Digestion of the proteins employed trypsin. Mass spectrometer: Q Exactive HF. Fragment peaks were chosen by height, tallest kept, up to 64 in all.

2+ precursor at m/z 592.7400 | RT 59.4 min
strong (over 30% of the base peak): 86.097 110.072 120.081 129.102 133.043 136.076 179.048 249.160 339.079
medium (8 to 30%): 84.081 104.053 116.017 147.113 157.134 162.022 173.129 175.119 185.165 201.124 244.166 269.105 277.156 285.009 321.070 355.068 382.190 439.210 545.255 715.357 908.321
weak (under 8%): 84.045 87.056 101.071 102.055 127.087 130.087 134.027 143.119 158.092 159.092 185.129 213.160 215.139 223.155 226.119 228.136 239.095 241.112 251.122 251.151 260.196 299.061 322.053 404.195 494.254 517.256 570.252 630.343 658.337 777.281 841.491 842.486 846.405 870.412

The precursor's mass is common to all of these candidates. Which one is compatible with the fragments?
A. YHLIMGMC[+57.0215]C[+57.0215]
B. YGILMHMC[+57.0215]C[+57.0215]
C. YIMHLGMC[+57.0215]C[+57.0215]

It is C, YIMHLGMC[+57.0215]C[+57.0215].

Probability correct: 99%
Interpreted peaks: 179.05 is y1, 339.08 is y2, 777.28 is y6, 908.32 is y7, 277.16 is b2, 545.26 is b4, 658.34 is b5, 715.36 is b6, 846.41 is b7, 321.07 is y2-H2O, 249.16 is a2, 517.26 is a4, 630.34 is a5, 223.16 is internal HL-CO, 241.11 is internal MH-CO, 251.15 is internal HL, 269.11 is internal MH, 382.19 is internal IMH, 439.21 is internal MHLG, 86.10 is imm(L/I), 104.05 is imm(M), 110.07 is imm(H), 133.04 is imm(C(cam)), 136.08 is imm(Y)